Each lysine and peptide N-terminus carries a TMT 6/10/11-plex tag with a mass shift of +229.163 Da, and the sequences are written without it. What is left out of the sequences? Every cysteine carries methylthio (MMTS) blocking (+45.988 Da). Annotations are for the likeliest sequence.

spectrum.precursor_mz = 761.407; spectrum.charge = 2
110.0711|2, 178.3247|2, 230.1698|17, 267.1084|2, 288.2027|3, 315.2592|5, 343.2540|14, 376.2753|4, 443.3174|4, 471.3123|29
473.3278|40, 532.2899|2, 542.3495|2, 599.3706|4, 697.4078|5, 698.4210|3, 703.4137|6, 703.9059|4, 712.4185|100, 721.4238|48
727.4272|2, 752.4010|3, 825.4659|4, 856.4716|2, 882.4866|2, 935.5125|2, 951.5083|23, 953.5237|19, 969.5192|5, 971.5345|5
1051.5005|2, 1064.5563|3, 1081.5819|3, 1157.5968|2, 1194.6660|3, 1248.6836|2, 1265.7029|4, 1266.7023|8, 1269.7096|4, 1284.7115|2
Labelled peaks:
ion	m/z
intact tag	230.1698
a1	315.2592
b1	343.2540
y1	376.2753
a2	443.3174
b2	471.3123
y2	473.3278
y3-H3PO4	542.3495
y4-H3PO4	599.3706
b4	697.4078
parent-H3PO4^2+	712.4185
y5-H3PO4	727.4272
parent-H2O^2+	752.4010
b5	825.4659
y6-H3PO4	856.4716
b6	882.4866
b7-H3PO4	951.5083
y7-H3PO4	953.5237
y7	1051.5005
y8-H3PO4	1081.5819
Best match: LQPEQGS[Phospho]PK (prob. 0.99)
Theoretical neutral mass: 1520.8006 Da
Cleavages seen: 7 of 8
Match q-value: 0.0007
Source protein: Apoptotic chromatin condensation inducer in the nucleus (Acin1, Q9JIX8)
Position in protein: 723-731
Species: Mus musculus

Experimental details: Origin (species): Mus musculus. Sample details: strain: C57BL/6J; material: quadriceps muscle; extract: TiO2 phosphopeptide enrichment (acetyl-lysine flow-through); sex: female; mixed groups: young, aged, aged + Corylin, pooled reference. Proteolysis was carried out with trypsin. These spectra were measured on Orbitrap Fusion Lumos.